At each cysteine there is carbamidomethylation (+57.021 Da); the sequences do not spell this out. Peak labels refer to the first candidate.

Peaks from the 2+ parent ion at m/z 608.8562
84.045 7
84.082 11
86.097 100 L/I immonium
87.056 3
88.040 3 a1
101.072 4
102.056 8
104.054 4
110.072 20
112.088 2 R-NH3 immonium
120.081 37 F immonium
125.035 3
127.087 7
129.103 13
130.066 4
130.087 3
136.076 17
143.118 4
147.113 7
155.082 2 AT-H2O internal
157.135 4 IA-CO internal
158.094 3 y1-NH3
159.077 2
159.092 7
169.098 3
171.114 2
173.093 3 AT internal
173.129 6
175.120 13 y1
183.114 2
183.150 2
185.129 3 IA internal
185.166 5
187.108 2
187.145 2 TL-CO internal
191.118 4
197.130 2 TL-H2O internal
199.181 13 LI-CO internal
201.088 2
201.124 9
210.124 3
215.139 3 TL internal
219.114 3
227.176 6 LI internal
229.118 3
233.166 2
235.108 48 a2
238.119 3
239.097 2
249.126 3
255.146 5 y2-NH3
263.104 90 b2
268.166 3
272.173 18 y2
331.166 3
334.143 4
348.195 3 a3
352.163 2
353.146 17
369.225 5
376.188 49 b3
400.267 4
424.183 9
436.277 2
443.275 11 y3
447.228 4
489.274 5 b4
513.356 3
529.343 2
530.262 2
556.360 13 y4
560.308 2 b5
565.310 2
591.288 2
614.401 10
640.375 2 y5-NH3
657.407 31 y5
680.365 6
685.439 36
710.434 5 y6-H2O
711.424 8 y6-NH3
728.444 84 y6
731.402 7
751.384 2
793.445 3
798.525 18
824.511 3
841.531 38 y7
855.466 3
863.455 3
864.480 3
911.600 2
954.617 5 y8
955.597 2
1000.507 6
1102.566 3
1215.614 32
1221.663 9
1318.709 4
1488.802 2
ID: DFLIATLK(+43.01)PR (0.90)
Mods: carbamylation on K8
Precursor mass error: +0.2 ppm
Backbone bonds with an ion: 8 of 9
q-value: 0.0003
Measured neutral mass: 1215.698 Da
Stretches of unproven order: D1-F2

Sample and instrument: Source organism: Enterobacter cloacae. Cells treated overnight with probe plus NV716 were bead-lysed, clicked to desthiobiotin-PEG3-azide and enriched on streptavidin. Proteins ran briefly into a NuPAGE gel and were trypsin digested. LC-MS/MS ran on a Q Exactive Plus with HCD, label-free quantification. Experimental condition: strain: ATCC 23355; material: cell lysate; extract: streptavidin enrichment of click-labelled proteins. The proteins underwent trypsin digestion. Mass spectrometer used: Q Exactive Plus. Processing: isotope clusters collapsed and converted to charge 1; other peaks left as measured.